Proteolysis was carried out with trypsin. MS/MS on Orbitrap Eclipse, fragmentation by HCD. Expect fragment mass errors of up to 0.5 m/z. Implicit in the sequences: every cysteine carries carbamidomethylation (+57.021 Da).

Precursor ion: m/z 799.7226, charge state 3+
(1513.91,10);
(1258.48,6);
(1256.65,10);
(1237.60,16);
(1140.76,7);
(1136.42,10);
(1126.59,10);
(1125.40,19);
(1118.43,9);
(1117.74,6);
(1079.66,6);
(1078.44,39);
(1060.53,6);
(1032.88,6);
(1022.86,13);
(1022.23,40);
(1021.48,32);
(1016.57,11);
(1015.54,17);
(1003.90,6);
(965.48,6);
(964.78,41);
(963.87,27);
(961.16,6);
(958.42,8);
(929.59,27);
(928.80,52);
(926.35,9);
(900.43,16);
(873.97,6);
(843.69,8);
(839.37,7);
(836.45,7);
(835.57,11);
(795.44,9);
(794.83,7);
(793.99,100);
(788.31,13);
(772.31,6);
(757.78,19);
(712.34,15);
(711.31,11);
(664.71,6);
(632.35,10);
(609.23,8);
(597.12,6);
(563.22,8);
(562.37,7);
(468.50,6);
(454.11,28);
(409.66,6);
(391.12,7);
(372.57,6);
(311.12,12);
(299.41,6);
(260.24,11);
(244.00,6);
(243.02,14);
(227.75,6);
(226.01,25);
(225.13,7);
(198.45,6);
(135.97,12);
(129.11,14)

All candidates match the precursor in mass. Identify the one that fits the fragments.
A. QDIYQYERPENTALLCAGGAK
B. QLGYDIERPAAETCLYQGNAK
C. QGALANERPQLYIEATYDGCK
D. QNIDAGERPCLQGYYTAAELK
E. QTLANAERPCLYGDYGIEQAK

The answer is QNIDAGERPCLQGYYTAAELK, option D. Matches (b and y ions) = 6 for A, 3 for B, 1 for C, 15 for D and 5 for E.

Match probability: 99%
Peak annotations: 793.99 (parent-H2O^3+); 928.80 (y16^2+); 1078.44 (y19^2+); 1021.48 (y18^2+); 454.11 (b4-NH3); 963.87 (y17^2+); 226.01 (b2-NH3); 757.78 (y13^2+); 1015.54 (y9); 900.43 (y15^2+); 1237.60 (b11-NH3); 129.11 (y1-H2O); 243.02 (b2); 135.97 (immonium Y); 711.31 (b7-NH3 or b13-H2O^2+); 1016.57 (y9 isotope); 260.24 (y2); 835.57 (y14^2+); 1513.91 (y13); 1256.65 (y11); 632.35 (y6); 795.44 (y7); 958.42 (y8); 562.37 (b10-H2O^2+); 225.13 (b2-H2O); 1060.53 (b19-H2O^2+)